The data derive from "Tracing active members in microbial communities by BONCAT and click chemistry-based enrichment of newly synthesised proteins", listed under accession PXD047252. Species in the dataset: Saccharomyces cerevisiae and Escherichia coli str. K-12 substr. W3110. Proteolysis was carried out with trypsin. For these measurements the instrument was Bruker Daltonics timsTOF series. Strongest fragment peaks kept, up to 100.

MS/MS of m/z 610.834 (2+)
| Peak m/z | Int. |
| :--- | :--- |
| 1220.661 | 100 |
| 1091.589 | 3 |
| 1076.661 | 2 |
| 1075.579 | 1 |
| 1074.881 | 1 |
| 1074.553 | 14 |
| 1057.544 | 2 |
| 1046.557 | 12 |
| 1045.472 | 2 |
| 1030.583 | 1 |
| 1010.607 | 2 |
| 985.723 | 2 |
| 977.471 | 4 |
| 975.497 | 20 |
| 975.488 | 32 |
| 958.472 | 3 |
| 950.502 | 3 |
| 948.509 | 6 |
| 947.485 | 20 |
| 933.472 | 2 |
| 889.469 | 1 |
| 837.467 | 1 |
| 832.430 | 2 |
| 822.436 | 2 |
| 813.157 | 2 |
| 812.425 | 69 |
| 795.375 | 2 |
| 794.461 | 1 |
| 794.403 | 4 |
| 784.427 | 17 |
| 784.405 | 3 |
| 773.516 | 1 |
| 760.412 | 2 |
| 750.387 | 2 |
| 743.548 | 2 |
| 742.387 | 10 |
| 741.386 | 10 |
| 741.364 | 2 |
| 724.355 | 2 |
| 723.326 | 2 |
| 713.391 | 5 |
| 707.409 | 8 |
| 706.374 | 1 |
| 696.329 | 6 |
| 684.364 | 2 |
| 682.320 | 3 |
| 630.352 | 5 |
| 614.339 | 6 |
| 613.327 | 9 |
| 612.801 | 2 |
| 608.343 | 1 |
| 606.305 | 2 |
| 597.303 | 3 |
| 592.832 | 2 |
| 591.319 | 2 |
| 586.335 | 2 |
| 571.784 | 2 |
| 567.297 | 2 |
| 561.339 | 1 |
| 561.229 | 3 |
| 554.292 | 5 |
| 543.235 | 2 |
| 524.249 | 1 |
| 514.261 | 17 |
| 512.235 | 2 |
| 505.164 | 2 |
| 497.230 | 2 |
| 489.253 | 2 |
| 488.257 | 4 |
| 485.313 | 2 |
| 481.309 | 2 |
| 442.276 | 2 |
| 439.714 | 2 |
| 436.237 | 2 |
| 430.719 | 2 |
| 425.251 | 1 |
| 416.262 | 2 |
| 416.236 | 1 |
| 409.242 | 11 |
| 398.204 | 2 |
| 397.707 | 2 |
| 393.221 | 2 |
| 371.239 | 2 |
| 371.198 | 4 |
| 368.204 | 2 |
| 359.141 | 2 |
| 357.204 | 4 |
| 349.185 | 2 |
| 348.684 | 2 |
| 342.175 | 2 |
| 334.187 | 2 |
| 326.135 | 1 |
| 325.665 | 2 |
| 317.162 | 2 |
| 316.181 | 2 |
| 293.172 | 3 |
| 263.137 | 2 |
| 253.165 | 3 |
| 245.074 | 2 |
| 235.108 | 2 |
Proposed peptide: LREDVQAYVK
How sure: confident
Also possible: -
Theoretical neutral mass: 1219.6561 Da; Intensity explained: 62%; Bond coverage: 8 of 9; From protein: Dihydrolipoyllysine-residue acetyltransferase component of pyruvate dehydrogenase complex (aceF, P06959); Protein's organism: Escherichia coli; Neutral mass: 1219.653 Da
Ion assignments: 253.17 -> b2-NH3 | 371.20 -> b6 2+ | 371.24 -> a3 | 397.71 -> b7-H2O 2+ | 398.20 -> b7-NH3 2+ | 409.24 -> y3 | 497.23 -> b4-NH3 | 514.26 -> b4 | 554.29 -> y9 2+ | 591.32 -> y5-NH3 | 608.34 -> y5 | 613.33 -> b5 | 707.41 -> y6 | 713.39 -> a6 | 724.36 -> b6-NH3 | 741.39 -> b6 | 784.43 -> a7 | 812.43 -> b7 | 822.44 -> y7 | 933.47 -> y8-H2O | 958.47 -> b8-NH3 | 975.49 -> b8 | 1046.56 -> a9 | 1074.55 -> b9 | 1220.66 -> parent